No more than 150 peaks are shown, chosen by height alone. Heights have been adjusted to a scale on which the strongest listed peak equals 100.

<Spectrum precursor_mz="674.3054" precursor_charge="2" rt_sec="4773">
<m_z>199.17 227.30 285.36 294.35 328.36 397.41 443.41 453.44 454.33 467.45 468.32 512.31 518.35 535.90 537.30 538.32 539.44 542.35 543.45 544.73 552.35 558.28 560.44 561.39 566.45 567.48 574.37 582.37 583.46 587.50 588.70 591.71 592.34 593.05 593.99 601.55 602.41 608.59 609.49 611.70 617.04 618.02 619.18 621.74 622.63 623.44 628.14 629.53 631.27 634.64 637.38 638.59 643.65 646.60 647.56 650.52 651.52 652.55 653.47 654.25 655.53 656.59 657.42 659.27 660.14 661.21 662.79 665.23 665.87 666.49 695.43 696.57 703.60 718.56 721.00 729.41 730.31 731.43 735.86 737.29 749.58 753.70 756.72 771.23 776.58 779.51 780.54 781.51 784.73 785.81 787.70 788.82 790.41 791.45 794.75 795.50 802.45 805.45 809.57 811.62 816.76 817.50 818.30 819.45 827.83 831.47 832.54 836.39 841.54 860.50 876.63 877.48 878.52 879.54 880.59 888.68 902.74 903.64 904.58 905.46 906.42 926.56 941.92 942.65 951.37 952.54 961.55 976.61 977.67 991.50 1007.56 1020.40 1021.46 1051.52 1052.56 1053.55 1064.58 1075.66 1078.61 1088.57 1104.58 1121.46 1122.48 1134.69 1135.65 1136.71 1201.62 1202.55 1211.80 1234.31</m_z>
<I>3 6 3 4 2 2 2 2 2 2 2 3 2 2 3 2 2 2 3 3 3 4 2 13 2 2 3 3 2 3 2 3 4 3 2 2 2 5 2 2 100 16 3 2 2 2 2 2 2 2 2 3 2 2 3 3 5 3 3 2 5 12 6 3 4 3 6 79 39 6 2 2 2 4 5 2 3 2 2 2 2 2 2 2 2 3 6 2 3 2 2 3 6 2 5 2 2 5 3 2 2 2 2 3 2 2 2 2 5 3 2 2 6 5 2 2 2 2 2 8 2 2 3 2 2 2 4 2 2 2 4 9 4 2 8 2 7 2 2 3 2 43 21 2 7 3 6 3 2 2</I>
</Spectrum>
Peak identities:
- 512.31: y4
- 790.41: y6 +DY
- 905.46: y7 +D
- 1020.40: y8 +D
- 1121.46: y9 +T
- 561.39: y9 2+
- 227.30: b2 +IL
- 328.36: b3 +T
- 443.41: b4 +D
- 558.28: b5 +D
- 1088.57: b9
- 1201.62: b10 +L
- 665.23: p-H2O 2+
- 791.45: y6 isotope
- 906.42: y7 isotope
- 1021.46: y8 isotope
- 1122.48: y9 isotope
- 1202.55: b10 isotope
Candidate sequences:
1) ILTDDDYDHLQ [0.99]
Chemical formula: C58H86N14O23; Precursor mass error: -2.1 ppm; Share of listed intensity explained: 30%; Bond coverage: 7 of 10; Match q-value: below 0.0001; Residues whose order the peaks leave open: D6-Y7, D8-H9

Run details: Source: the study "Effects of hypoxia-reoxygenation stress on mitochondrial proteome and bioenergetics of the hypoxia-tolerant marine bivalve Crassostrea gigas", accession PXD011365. Sample source (organism): Magallana gigas. The sample: material: gill mitochondria; extract: phosphoprotein-enriched mitochondrial proteins. Enzyme: trypsin. The data were collected using CID fragmentation. Fragments were measured at unit resolution, so match them within 0.5 m/z.